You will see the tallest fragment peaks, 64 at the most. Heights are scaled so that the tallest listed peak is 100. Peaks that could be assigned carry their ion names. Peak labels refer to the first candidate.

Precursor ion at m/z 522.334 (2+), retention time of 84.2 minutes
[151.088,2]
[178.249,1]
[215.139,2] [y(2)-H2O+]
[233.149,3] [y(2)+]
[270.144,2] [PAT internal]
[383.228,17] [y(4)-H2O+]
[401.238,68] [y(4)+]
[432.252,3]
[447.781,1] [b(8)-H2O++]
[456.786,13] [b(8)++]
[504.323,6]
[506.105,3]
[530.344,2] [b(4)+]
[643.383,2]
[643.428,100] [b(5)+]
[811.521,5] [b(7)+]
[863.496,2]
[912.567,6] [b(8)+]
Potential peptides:
- RLFLIPATI - 99%
Modified residues: none; Share of listed intensity explained: 92%; Protein: Histidine decarboxylase (HDC, P19113); Position in protein: 432-440; Organism: Homo sapiens; Order not fixed by the main ion series: R1-L4, P6-A7

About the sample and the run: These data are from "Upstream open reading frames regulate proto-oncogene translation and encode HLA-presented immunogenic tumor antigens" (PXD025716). This one is from Homo sapiens. Sample details: material: CD34-enriched hematopoietic progenitor cells from mobilized blood; clinical group: benign (no hematological malignancy); extract: HLA class I peptides (W6/32 immunoaffinity); method: nano-LC-MS/MS, Orbitrap Fusion Lumos, CID, positive. Digestion enzyme: none used. MS2 fragmentation method: CID.